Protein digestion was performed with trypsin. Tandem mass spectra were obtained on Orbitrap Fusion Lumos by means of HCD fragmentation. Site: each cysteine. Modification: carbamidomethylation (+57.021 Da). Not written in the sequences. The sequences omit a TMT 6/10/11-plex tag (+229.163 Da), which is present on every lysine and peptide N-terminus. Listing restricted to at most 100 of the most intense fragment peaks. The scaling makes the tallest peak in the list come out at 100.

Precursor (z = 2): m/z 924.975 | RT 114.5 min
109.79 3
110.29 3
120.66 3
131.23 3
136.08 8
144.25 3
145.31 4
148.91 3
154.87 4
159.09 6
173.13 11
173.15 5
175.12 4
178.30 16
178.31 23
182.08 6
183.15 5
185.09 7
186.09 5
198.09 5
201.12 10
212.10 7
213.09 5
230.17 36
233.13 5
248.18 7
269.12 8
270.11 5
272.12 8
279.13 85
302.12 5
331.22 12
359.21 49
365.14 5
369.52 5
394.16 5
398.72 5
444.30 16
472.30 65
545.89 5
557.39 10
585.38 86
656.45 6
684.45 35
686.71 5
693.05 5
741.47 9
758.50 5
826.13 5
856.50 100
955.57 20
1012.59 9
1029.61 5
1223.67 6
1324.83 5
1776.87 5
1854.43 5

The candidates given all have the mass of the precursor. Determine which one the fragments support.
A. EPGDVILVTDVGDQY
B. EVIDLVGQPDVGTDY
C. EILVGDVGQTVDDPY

Select C (EILVGDVGQTVDDPY). Matching the b and y ions to the spectrum gives 2 for A, 3 for B and 11 for C.

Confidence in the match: almost certain
Marked peaks: 136.08 is immonium Y, 173.13 is internal TV-28, 182.08 is y(1), 185.09 is internal DP-28, 186.09 is internal GQ, 201.12 is internal TV, 213.09 is internal DP, 230.17 is tag ion, 272.12 is internal VGD, 279.13 is y(2), 331.22 is a(1), 359.21 is b(1), 394.16 is y(3), 444.30 is a(2), 472.30 is b(2), 557.39 is a(3), 585.38 is b(3), 656.45 is a(4), 684.45 is b(4), 741.47 is b(5), 856.50 is b(6), 955.57 is b(7), 1012.59 is b(8), 1223.67 is b(10)-18